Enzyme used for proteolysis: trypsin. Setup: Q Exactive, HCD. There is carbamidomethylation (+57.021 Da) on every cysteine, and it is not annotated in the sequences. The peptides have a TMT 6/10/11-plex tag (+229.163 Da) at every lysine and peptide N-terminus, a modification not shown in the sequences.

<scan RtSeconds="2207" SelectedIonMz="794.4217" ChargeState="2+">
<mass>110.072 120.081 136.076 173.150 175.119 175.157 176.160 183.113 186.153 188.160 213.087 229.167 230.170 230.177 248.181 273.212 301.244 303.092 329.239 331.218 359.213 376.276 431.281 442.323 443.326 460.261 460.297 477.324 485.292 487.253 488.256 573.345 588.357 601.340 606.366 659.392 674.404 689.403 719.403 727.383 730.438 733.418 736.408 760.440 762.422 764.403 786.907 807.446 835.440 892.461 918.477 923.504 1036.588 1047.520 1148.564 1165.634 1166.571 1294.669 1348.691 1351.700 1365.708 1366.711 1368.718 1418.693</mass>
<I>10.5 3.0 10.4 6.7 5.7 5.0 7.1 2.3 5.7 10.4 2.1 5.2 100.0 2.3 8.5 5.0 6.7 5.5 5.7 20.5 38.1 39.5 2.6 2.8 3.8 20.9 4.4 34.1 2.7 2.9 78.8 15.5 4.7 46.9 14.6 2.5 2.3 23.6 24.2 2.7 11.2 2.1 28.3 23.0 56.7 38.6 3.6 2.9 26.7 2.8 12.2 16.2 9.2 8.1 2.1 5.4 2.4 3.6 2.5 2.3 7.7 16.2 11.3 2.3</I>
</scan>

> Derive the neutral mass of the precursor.
1586.829 Da; that is (m/z − 1.00728) times 2.

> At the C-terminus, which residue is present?
Lysine, symbol K.

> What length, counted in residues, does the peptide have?
Residues: 9.

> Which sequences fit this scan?
1. EELYAM(ox)ETK [0.99]

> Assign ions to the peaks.
m/z 136.076: immonium Y
m/z 230.170: whole tag
m/z 331.218: a(1)
m/z 359.213: b(1)
m/z 376.276: y(1)
m/z 460.261: a(2)
m/z 460.297: y(2)-NH3
m/z 477.324: y(2)
m/z 488.256: b(2)
m/z 573.345: a(3)
m/z 588.357: y(3)-H2O
m/z 601.340: b(3)
m/z 606.366: y(3)
m/z 689.403: y(4)-CH4SO
m/z 736.408: a(4)
m/z 760.440: y(5)-CH4SO
m/z 762.422: p-CH4SO 2+
m/z 764.403: b(4)
m/z 807.446: a(5)
m/z 835.440: b(5)
m/z 918.477: b(6)-CH4SO
m/z 923.504: y(6)-CH4SO
m/z 1036.588: y(7)-CH4SO
m/z 1047.520: b(7)-CH4SO
m/z 1148.564: b(8)-CH4SO
m/z 1165.634: y(8)-CH4SO